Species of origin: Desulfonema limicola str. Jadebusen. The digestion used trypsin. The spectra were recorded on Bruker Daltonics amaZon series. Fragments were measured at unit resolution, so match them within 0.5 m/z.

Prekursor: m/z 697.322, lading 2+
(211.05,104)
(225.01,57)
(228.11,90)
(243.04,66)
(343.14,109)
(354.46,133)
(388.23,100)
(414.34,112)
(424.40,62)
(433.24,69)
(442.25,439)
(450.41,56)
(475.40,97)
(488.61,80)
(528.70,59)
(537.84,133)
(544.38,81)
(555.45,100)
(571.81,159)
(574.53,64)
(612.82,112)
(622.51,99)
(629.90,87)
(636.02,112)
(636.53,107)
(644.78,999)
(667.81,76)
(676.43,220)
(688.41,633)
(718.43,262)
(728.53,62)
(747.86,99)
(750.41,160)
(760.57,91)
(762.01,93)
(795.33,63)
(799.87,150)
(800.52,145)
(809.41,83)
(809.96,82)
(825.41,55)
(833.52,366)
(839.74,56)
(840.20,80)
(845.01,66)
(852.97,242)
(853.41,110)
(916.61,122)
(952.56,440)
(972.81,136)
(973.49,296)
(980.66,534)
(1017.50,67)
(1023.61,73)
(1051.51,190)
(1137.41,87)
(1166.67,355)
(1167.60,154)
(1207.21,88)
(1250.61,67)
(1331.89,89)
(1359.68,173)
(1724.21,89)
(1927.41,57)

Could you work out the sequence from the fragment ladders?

The 2+ precursor ion, m/z 697.322, has neutral mass 1392.629 Da.

y series | from C-terminus | start H2O + H+ (19.018):
y2 243.04: +224.02 = tentatively H + S, order unknown
y4 442.25: +199.21 = tentatively A + K/Q, order unknown
y5 555.45: +113.20 = L/I
y6 718.43: +162.98 = Y
y7 833.52: +115.09 = D
y8 980.66: +147.14 = F
y9 1051.51: +70.85 = A
y10 1166.67: +115.16 = D
Last y ion to MH+: 226.97 = tentatively A + R, or K/Q + V, or L/I + N, order unknown

The b series goes from the N-terminus, and its starting value is a proton (1.007):
b2 228.11: +227.10 = tentatively A + R, or K/Q + V, or L/I + N, order unknown
b3 343.14: +115.03 = D
b4 414.34: +71.20 = A
b6 676.43: +262.09 = tentatively D + F, or D + M(+15.99), or M + M, or V + Y, order unknown
b8 952.56: +276.13 = tentatively E + F, or E + M(+15.99), or L/I + Y, order unknown
b9 1023.61: +71.05 = A
Gap from the last b ion to MH+ - H2O: 352.02 = an open gap

Given the precursor mass, the b ion at 1023.61 and the y ion at 243.04 break bonds that are 127.99 apart: K/Q

Sequence with mass gaps: [gap 227.10]DAFDYLA(K/Q)[gap 224.02]. Any L could be I.

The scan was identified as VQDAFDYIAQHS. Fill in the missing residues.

VQ accounts for the 227.10 gap (calc. 227.127).
HS accounts for the 224.02 gap (calc. 224.091).
Calculated mass 1392.631 Da; observed 1392.629 Da.

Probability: 99%
Fragment ions:
b11++ 644.78
precursor-H2O++ 688.41
y8+ 980.66
b8+ 952.56
y4+ 442.25
y7+ 833.52
y10+ 1166.67
y6+ 718.43
b6+ 676.43
y9+ 1051.51
y10+ M+1 1167.60
b4+ 414.34
b3+ 343.14
y5+ 555.45
b2+ 228.11
b5-NH3+ 544.38
b9+ 1023.61
y2+ 243.04
y4-H2O+ 424.40